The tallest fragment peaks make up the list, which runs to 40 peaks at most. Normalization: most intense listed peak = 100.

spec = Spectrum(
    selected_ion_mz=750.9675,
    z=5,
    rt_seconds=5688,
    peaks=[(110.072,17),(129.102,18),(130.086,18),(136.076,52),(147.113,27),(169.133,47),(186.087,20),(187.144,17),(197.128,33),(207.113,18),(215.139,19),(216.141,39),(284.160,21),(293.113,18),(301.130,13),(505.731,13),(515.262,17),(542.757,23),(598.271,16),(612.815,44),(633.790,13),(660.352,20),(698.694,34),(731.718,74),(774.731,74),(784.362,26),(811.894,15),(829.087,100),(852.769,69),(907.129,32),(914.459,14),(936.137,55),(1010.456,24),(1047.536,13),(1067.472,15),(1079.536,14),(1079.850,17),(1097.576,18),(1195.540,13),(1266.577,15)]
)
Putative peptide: ITYHPDGPEGQAYEVDFTPPFRRISMVEELEK
P(correct): 90%
Modifications: none | Chemical formula: C169H252N42O53S | Theoretical neutral mass: 3749.8036 Da | Mass error: -0.7 ppm | Protein: Lysine--tRNA ligase (Kars1, Q99MN1) | Residues: 369-400 | Taxon: Mus musculus | Observed mass: 3749.801 Da
Peaks accounted for: 110.072: imm H; 129.102: y1-H2O; 130.086: y1-NH3; 136.076: imm Y; 147.113: y1; 186.087: GQ internal; 187.144: a2; 197.128: b2-H2O; 215.139: b2; 293.113: YE internal; 301.130: YH internal; 505.731: b9^2; 515.262: b4; 598.271: b11^2; 633.790: b12^2; 660.352: y16^3; 698.694: y17^3; 731.718: y18^3; 774.731: y19^3; 784.362: b7; 829.087: y20^3; 852.769: y21^3; 914.459: y23^3; 1010.456: b9; 1047.536: y17^2; 1067.472: b10; 1195.540: b11; 1266.577: b12

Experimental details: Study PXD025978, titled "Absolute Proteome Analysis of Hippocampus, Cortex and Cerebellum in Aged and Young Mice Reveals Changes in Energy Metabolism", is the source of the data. The analysed material came from Mus musculus. Protease for the digest: trypsin. Fragmentation was carried out by HCD, with Q Exactive HF as the instrument.